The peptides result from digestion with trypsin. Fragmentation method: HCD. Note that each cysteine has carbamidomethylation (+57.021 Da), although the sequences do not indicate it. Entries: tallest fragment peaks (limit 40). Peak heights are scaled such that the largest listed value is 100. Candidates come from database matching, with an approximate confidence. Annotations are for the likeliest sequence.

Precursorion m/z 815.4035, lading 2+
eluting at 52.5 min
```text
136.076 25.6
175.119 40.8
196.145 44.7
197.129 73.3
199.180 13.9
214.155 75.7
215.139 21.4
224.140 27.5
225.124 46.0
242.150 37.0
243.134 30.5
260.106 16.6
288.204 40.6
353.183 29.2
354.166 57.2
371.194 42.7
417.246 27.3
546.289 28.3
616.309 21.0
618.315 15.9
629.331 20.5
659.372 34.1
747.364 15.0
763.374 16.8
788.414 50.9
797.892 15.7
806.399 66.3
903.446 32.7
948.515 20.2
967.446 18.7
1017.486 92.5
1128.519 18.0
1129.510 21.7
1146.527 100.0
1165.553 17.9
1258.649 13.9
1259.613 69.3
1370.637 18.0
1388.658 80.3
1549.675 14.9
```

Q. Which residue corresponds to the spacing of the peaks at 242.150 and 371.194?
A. It works out to 129.044, which fits glutamate (E) (residue mass 129.043).

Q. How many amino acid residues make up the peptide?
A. Its length is 13 residues.

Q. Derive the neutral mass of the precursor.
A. Computed: 1628.792 Da. Method: (m/z − 1.00728) × 2.

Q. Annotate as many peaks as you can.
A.
y1: 175.119
y2: 288.204
y3: 417.246
y4: 546.289
y5: 659.372
y6: 788.414
y7: 903.446
y8: 1017.486
y9: 1146.527
y10: 1259.613
y11: 1388.658
b2: 242.150
b3: 371.194
y9-H2O: 1128.519
y9-NH3: 1129.510
y11-H2O: 1370.637
b2-H2O: 224.140
b2-NH3: 225.124
b3-H2O: 353.183
b3-NH3: 354.166
a2: 214.155
parent-H2O(2+): 806.399
internal LE-CO: 215.139
internal LE: 243.134

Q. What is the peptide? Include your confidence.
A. {"QLELENDELEELR": "confident"}

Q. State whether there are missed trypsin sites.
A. The peptide contains none.